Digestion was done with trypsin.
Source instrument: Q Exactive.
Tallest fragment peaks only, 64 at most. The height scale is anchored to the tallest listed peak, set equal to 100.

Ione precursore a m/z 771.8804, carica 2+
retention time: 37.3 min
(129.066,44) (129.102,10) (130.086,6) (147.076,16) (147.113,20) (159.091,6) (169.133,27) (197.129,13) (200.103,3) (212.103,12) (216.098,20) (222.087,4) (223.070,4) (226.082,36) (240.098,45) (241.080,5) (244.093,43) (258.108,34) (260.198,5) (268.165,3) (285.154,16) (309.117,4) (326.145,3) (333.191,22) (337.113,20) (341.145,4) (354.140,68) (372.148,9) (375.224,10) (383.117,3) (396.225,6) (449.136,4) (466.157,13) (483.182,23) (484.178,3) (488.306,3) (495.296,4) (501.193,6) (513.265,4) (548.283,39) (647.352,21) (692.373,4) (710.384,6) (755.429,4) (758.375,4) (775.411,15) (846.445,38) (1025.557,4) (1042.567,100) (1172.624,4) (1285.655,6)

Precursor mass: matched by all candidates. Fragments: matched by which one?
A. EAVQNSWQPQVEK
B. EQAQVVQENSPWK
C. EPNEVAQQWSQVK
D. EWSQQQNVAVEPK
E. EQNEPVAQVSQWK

Option: E; peptide: EQNEPVAQVSQWK.

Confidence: confident, 99%
Peak labels:
1042.57 y9
354.14 b3-18
240.10 b2-18
244.09 internal NE
548.28 y4
846.45 y7
226.08 internal NE-18
258.11 b2
169.13 internal PV-28
483.18 b4-18
333.19 y2
647.35 y5
147.11 y1
216.10 internal SQ
775.41 y6
197.13 internal PV
129.10 y1-18
372.15 b3
130.09 y1-17
501.19 b4
1285.66 y11
396.23 internal PVAQ
159.09 immonium W
241.08 b2-17
495.30 internal PVAQV
758.38 y6-17
341.15 internal NEP
200.10 internal AQ
268.17 internal PVA